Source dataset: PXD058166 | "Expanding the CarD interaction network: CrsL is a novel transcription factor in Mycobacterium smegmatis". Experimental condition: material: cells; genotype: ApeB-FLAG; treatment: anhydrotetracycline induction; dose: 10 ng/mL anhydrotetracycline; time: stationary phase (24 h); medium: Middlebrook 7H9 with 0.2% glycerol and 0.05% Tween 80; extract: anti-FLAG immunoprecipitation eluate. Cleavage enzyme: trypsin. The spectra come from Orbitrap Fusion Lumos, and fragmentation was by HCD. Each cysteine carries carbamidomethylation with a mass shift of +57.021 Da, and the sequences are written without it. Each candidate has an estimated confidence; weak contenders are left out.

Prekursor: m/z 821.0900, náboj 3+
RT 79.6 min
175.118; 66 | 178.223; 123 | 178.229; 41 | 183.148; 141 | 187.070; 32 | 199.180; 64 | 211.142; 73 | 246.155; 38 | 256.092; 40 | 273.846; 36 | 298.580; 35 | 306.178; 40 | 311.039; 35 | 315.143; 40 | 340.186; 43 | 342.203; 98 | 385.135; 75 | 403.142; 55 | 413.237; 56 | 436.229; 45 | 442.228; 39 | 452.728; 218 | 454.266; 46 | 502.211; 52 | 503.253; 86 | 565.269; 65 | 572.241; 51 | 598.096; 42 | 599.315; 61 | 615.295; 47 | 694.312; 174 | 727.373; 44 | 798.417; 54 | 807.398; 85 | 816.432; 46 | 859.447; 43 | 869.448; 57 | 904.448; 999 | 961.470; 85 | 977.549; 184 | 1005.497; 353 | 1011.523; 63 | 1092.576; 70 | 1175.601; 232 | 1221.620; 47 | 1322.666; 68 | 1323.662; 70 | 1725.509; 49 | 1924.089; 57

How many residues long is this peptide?
Length: 22 residues.

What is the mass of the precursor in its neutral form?
Neutral mass = 3 × (m/z − 1.00728) = 2460.248 Da.

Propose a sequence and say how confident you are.
ILDAWQAAAAQFGITPIEEFNR (99%)

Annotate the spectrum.
ion	m/z
y1 +R	175.118
y3 +FN	436.229
y4 +E	565.269
y5 +E	694.312
y6 +I	807.398
y7 +P	904.448
y7++	452.728
y8 +T	1005.497
y8++	503.253
y10 +GI	1175.601
y11 +F	1322.666
b3 +ILD	342.203
b4 +A	413.237
b5 +W	599.315
b6 +Q	727.373
b7 +A	798.417
b8 +A	869.448
b10 +AA	1011.523
a2	199.180
int(PI-CO)	183.148
int(DA)	187.070
int(PI)	211.142
int(WQ)	315.143
int(PIE)	340.186
y11 13C	1323.662

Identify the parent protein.
Glucose-methanol-choline oxidoreductase:FAD dependentoxidoreductase:GMC oxidoreductase (MSMEI_3295, I7FM11), residues 161 to 182.